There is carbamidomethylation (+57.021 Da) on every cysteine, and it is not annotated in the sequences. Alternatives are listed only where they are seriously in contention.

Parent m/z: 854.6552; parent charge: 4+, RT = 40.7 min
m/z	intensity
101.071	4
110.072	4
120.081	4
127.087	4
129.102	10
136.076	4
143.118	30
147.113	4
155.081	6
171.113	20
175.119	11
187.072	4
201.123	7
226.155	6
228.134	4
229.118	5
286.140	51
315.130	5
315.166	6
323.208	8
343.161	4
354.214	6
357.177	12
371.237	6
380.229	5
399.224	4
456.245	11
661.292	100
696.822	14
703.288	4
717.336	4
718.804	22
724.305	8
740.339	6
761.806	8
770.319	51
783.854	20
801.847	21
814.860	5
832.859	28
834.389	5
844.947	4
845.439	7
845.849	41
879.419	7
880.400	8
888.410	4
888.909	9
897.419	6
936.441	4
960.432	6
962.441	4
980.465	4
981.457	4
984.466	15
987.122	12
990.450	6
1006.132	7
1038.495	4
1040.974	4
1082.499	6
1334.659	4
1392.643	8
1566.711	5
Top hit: AVDLGPPKPSDQETGEQVSSPSSHPALHTTTED via the M+1 peak (confidence 0.90)
PTMs: none
Chemical formula: C143H224N40O57
Calculated monoisotopic mass: 3413.5859 Da
Matched intensity: 40%
Cleavages seen: 12 of 32
Source protein: Protein Niban 2 (NIBAN2, Q96TA1)
Taxon: Homo sapiens
Neutral mass: 3414.592 Da (M+1 peak)
Order not shown by the fragments: A1-V2, P6-E13, G15-E16, Q17-V18, P21-H24, P25-L27, H28-D33
Peak assignments:
101.071	4	Imm-Q
110.072	4	Imm-H
120.081	4	n/a
127.087	4	n/a
129.102	10	n/a
136.076	4	n/a
143.118	30	a2
147.113	4	n/a
155.081	6	n/a
171.113	20	b2
175.119	11	n/a
187.072	4	n/a
201.123	7	n/a
226.155	6	n/a
228.134	4	n/a
229.118	5	n/a
286.140	51	b3
315.130	5	GEQ internal
315.166	6	QVS internal
323.208	8	PPK internal
343.161	4	n/a
354.214	6	n/a
357.177	12	EQV internal
371.237	6	n/a
380.229	5	GPPK internal
399.224	4	b4
456.245	11	b5
661.292	100	n/a
696.822	14	y13++
703.288	4	y6
717.336	4	n/a
718.804	22	n/a
724.305	8	n/a
740.339	6	y14++
761.806	8	n/a
770.319	51	n/a
783.854	20	y15++
801.847	21	n/a
814.860	5	n/a
832.859	28	n/a
834.389	5	n/a
844.947	4	n/a
845.439	7	n/a
845.849	41	n/a
879.419	7	n/a
880.400	8	n/a
888.410	4	y17-H2O++
888.909	9	y17-NH3++
897.419	6	y17++
936.441	4	n/a
960.432	6	n/a
962.441	4	n/a
980.465	4	n/a
981.457	4	n/a
984.466	15	y9
987.122	12	y28+++
990.450	6	y19++
1006.132	7	y29+++
1038.495	4	n/a
1040.974	4	y20++
1082.499	6	n/a
1334.659	4	b13
1392.643	8	y13
1566.711	5	y15

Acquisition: Sample source (organism): Homo sapiens. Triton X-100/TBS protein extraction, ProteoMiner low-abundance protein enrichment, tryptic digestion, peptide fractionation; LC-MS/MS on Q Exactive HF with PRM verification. Recorded for this sample: material: bladder tissue; method: LC-MS/MS, Q Exactive HF. Precursors were fragmented using HCD.